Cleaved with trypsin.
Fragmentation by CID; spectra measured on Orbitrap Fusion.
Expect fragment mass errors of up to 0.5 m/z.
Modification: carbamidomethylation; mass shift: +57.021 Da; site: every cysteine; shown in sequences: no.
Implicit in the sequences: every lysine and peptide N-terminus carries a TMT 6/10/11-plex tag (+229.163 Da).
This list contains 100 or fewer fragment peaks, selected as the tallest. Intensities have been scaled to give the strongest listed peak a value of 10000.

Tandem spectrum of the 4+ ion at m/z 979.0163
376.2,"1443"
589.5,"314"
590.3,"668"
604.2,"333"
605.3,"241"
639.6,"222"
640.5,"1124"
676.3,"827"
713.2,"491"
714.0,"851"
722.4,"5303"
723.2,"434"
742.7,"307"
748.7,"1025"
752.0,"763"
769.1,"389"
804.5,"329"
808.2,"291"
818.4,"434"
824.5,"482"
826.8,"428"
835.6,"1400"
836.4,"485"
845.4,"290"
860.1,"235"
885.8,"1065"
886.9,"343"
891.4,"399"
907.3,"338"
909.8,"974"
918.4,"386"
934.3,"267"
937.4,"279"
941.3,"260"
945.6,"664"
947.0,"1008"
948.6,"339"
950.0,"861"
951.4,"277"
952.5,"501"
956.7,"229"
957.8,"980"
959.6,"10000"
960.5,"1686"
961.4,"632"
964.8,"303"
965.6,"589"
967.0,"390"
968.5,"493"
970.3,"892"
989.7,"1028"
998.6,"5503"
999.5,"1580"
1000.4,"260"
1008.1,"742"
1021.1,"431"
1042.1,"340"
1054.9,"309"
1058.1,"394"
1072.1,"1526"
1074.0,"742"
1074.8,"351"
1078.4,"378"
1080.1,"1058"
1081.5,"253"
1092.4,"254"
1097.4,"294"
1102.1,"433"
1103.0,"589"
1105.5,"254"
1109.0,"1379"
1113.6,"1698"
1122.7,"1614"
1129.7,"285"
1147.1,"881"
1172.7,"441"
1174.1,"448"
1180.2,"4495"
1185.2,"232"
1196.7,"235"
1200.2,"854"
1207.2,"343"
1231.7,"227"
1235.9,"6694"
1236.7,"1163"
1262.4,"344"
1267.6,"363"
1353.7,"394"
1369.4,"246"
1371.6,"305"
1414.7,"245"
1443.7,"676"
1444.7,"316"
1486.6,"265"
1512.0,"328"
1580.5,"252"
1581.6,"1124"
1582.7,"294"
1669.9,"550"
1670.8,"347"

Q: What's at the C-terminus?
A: Residue: lysine (K).

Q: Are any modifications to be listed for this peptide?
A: No.

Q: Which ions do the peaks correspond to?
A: {"y_1 +K": 376.2, "y_3 +NV": 589.5, "y_4 +S": 676.3, "y_5 +Q": 804.5, "y_6 +S": 891.4, "y_11": 1443.7, "y_11^2+": 722.4, "y_13 +PE": 1669.9, "y_13^2+": 835.6, "y_14^2+ +T": 885.8, "y_15^2+ +Q": 950.0, "y_16^2+ +P": 998.6, "b_15^2+": 909.8, "b_16^2+ +V": 959.6, "b_18^2+ +PQ": 1072.1, "b_19^2+ +T": 1122.7, "b_19^3+": 748.7, "b_21^2+ +PE": 1235.9, "b_26^2+": 1512.0, "b_28^3+ +SQ": 1080.1, "b_29^3+ +S": 1109.0, "b_30^3+ +N": 1147.1, "b_31^3+ +V": 1180.2, "y_9-H2O": 1231.7, "y_16-H2O^2+": 989.7, "b_19-H2O^2+": 1113.6, "y_11 13C": 1444.7, "y_13 13C": 1670.8}

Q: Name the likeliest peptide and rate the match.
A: GISHHVTFAPLLSDNVPQTPEPPTQESQSNVK
Estimated probability: 99%

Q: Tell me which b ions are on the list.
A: b15, b16, b18, b19, b21, b26, b28, b29, b30 and b31.

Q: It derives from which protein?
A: Tensin-2 (TNS2, Q63HR2), residues 1100 to 1131.

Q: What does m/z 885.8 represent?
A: The ion y_14^2+ gives the peak at m/z 885.8; it corresponds to the last 14 residues (TPEPPTQESQSNVK), charge 2+.

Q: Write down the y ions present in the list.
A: y1, y3, y4, y5, y6, y11, y13, y14, y15 and y16.